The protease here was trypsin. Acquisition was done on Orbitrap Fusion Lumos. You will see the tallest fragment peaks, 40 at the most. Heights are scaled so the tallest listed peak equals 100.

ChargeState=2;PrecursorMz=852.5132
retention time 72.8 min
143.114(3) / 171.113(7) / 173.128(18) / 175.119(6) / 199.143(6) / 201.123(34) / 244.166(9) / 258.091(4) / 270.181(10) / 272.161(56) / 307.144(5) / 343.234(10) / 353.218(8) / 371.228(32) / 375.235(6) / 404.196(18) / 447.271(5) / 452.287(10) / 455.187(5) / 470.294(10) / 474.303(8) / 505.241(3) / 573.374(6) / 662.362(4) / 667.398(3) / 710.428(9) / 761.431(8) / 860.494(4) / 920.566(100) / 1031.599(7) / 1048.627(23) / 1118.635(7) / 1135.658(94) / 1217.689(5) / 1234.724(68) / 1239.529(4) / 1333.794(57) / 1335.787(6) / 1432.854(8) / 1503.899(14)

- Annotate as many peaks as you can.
  m/z 175.119: y1+
m/z 375.235: y3+
m/z 474.303: y4+
m/z 573.374: y5+
m/z 710.428: y6+
m/z 920.566: y8+
m/z 1048.627: y9+
m/z 1135.658: y10+
m/z 1234.724: y11+
m/z 1333.794: y12+
m/z 667.398: y12++
m/z 1432.854: y13+
m/z 1503.899: y14+
m/z 201.123: b2+
m/z 272.161: b3+
m/z 371.228: b4+
m/z 470.294: b5+
m/z 1031.599: y9-NH3+
m/z 1118.635: y10-NH3+
m/z 1217.689: y11-NH3+
m/z 353.218: b4-H2O+
m/z 452.287: b5-H2O+
m/z 173.128: a2+
m/z 244.166: a3+
m/z 343.234: a4+
m/z 171.113: VA internal
m/z 199.143: VV internal
m/z 270.181: VAV internal
m/z 447.271: PLHV internal

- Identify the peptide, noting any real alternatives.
  TVAVVVSQPLHVVTVR
Conf.: confident

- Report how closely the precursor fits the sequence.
  That is an error of +1.4 ppm, since the calculated m/z is 852.5120.